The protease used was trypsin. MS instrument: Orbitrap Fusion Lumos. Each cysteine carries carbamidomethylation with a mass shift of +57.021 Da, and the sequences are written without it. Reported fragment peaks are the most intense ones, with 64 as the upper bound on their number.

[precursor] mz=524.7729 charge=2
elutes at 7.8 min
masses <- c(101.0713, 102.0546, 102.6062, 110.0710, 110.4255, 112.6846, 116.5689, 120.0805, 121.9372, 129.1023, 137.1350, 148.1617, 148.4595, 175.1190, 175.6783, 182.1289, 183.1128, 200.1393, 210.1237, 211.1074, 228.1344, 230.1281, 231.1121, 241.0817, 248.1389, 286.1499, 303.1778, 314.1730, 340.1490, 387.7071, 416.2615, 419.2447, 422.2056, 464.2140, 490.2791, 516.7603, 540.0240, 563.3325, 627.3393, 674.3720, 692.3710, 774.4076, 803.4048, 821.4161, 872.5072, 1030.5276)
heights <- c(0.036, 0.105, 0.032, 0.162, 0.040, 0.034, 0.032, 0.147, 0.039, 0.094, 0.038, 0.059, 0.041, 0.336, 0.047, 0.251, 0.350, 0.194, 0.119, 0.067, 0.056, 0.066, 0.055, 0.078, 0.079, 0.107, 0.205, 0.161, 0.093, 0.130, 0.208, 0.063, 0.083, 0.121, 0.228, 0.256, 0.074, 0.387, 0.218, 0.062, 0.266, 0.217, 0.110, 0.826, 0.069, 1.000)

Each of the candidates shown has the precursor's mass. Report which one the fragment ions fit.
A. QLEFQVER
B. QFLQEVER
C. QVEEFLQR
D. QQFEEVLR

C; QVEEFLQR.

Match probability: 99%
Peak assignments:
101.0713  a1+
102.0546  Imm-E
120.0805  Imm-F
175.1190  y1+
200.1393  a2+
210.1237  b2-H2O+
211.1074  b2-NH3+
228.1344  b2+
286.1499  y2-NH3+
303.1778  y2+
340.1490  b3-NH3+
416.2615  y3+
563.3325  y4+
692.3710  y5+
803.4048  y6-H2O+
821.4161  y6+